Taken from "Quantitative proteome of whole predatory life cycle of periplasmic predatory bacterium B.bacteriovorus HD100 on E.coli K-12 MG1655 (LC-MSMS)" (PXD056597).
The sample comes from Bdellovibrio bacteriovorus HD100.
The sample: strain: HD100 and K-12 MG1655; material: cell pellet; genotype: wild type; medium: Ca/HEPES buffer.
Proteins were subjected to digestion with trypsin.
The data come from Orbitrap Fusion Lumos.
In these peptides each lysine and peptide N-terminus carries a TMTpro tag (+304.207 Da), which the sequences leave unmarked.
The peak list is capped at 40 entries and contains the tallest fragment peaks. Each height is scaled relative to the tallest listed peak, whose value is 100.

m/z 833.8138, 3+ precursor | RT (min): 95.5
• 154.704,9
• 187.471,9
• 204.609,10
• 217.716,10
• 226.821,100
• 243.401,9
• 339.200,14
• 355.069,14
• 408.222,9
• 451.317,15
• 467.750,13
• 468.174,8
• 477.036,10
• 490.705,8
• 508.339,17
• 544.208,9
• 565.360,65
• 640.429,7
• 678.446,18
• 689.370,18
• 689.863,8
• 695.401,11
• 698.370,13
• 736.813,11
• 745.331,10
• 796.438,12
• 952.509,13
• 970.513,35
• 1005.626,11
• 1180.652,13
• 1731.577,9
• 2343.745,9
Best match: YINTSSPLQSVVDLLGGK
Confidence: secure
Other contenders: none
Modifications: only the fixed ones
Backbone bonds with an ion: 8 of 17
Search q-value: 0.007
From protein: Uncharacterized protein (Bd3433, Q6MHV2)
Location: 147-164
Measured neutral mass: 2498.420 Da
Stretches of unproven order: Y1-N3, T4-S6, P7-L8, Q9-V11, V12-L14
Interpreted peaks: y1 (451.317) | y2 (508.339) | y3 (565.360) | y4 (678.446) | y7 (1005.626) | b3 (695.401) | b6 (970.513) | b8 (1180.652) | b6-H2O (952.509) | int. PLQ (339.200)